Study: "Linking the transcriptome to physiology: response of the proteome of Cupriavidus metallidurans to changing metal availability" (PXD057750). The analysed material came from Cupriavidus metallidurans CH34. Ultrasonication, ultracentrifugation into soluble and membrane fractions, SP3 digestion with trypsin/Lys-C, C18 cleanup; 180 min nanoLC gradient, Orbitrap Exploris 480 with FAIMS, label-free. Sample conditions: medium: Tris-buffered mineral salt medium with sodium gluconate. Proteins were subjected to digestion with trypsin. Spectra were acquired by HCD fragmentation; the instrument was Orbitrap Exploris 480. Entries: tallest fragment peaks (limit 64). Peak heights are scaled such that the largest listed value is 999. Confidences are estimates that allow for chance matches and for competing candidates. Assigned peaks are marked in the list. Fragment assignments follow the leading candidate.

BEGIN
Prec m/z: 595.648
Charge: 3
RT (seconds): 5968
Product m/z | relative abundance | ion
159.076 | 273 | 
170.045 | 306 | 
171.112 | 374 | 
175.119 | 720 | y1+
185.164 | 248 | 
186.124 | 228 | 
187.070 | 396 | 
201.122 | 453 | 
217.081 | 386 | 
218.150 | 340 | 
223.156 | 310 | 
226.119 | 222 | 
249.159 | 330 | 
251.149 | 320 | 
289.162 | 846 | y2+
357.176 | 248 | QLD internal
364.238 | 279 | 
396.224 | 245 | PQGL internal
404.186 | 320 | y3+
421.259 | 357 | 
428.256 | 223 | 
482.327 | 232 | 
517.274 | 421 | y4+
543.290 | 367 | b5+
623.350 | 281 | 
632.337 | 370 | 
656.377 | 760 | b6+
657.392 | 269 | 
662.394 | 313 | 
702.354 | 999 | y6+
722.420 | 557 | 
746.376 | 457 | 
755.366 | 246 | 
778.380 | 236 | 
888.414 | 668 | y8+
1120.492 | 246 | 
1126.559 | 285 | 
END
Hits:
- FPQGLLLQGEGQLDNR - 99%
Mods: none
Monoisotopic mass: 1783.9217 Da
Intensity explained: 40%
Bonds covered: 8 of 15
Precursor neutral mass: 1783.922 Da